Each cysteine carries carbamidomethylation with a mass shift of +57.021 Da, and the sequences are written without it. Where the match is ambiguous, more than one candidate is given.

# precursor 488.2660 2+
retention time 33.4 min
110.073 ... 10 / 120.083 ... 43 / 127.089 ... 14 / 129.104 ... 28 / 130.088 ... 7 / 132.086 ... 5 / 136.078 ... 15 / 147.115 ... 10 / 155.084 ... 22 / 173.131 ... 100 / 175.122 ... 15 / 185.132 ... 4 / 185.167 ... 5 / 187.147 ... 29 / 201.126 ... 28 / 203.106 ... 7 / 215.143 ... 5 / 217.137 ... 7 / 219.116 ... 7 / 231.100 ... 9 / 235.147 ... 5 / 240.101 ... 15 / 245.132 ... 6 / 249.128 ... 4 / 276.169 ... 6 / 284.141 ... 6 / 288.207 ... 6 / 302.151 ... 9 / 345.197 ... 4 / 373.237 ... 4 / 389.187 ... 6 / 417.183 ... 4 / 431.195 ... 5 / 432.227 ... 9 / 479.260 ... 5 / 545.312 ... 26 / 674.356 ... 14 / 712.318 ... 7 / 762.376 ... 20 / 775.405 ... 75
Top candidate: SITELQER
Match confidence: secure
Alternative assignments: none in contention
Mods: none
Molecular formula: C40H70N12O16
Precursor error: +14.5 ppm
Intensity explained: 53%
Observed mass: 974.517 Da
Order not shown by the fragments: S1-I2, Q6-E7
Marked peaks: a(2) at 173.13; y(1) at 175.12; internal IT-CO at 187.15; b(2) at 201.13; internal TE-CO at 203.11; internal IT at 215.14; internal TE at 231.10; y(3) at 432.23; parent-H2O++ at 479.26; y(4) at 545.31; y(5) at 674.36; y(6) at 775.41

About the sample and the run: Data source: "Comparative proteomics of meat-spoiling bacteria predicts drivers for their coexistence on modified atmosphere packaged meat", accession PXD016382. Recorded for this sample: material: bacterial cells; medium: meat simulation medium; time: exponential growth phase. Digestion: trypsin. Spectra were acquired by HCD fragmentation; the instrument was Q Exactive HF-X.